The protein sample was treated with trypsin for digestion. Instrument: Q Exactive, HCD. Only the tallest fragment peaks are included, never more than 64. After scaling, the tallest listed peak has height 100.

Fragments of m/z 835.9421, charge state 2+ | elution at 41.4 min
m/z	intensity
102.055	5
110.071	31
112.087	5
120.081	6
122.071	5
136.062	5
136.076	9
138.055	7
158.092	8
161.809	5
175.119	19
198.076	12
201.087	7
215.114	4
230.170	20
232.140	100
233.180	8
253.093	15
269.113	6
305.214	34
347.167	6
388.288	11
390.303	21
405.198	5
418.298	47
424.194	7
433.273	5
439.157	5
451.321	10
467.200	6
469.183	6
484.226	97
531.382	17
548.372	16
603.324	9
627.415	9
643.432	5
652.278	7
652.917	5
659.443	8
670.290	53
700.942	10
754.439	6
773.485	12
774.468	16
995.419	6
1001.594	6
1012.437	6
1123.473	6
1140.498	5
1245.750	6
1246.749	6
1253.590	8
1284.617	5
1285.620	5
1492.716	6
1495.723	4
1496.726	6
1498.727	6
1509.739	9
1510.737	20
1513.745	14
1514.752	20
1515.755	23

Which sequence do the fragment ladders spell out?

The precursor, m/z 835.9421 with charge state 2+, has neutral mass 1669.870 Da.

y fragments, read from the C-terminus, starting with one water and one proton (19.018):
y1 175.119: +156.101 = R
y2 232.140: +57.021 = G
y3 347.167: +115.027 = D
y4 484.226: +137.059 = H
y? 670.290: +186.064 = a gap that fits W, or A + D, or E + G (order open)
y? 1012.437: +342.147 = a stretch that the mass alone does not identify
y? 1140.498: +128.061 = Q
y? 1253.590: +113.092 = L/I
The whole peptide (MH+) lies 417.29 above the last y ion, matching L/I with the terminal +304.21

Start at 1.007 (a proton) and follow the b series from the N-terminus:
b1 418.298: +417.291 = L/I with the terminal +304.21
b2 531.382: +113.084 = L/I
b3 659.443: +128.061 = Q
b4 773.485: +114.042 = N
b6 1001.594: +228.109 = a gap that fits D + L/I, or E + V, or M + P (order open)

Together the steps give [+304.2071]-LLQN(228.109 Da)(186.064 Da)HDGR, with each open stretch written as its mass. I and L are not distinguished.

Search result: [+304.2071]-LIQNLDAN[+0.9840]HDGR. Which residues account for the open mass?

Gap 228.109 -> LD (228.111)
Gap 186.064 -> AN[+0.9840] (186.064)
The peptide's calculated mass is 1669.871 Da.

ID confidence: 0.99
Peak labels:
- 110.071: imm. H
- 112.087: imm. R-NH3
- 158.092: y1-NH3
- 175.119: y1
- 215.114: y2-NH3
- 232.140: y2
- 253.093: internal-N[+0.9840]H
- 305.214: whole tag
- 347.167: y3
- 390.303: a1
- 418.298: b1
- 439.157: internal-DAN[+0.9840]H
- 467.200: y4-NH3
- 484.226: y4
- 531.382: b2
- 652.278: y6-H2O
- 659.443: b3
- 670.290: y6
- 773.485: b4
- 995.419: y9-NH3
- 1001.594: b6
- 1012.437: y9
- 1123.473: y10-NH3
- 1140.498: y10
- 1253.590: y11